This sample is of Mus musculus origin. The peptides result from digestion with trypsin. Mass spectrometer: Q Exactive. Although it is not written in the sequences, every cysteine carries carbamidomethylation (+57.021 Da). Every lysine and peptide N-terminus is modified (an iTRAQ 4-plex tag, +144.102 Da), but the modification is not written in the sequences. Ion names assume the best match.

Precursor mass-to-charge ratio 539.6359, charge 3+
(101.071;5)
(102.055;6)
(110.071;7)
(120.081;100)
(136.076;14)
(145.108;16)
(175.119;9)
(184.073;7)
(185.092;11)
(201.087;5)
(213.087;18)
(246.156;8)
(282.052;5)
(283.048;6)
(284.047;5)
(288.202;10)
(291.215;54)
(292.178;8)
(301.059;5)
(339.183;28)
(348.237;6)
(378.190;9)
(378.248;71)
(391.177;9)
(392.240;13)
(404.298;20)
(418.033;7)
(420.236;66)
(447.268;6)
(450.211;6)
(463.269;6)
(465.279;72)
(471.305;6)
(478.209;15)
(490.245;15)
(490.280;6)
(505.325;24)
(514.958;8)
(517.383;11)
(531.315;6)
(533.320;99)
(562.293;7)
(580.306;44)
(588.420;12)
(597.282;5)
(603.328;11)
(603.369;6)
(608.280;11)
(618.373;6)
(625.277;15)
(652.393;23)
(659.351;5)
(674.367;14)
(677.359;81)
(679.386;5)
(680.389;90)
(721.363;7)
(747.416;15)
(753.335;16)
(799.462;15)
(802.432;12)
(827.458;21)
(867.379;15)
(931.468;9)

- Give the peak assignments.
  - imm(F), 120.08
- b4, 533.32
- b5, 680.39
- y5, 677.36
- y3, 465.28
- y2, 378.25
- b3, 420.24
- y1, 291.22
- y4, 580.31
- y5^2+, 339.18
- a4, 505.33
- a5, 652.39
- b6, 827.46
- int(PD), 213.09
- whole tag, 145.11
- a6, 799.46
- a3, 392.24
- int(PD-28), 185.09
- b1, 292.18
- y4-18, 562.29
- y3-18, 447.27
- y5-18, 659.35

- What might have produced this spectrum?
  {"FGAIFFLPDSSK": "high"}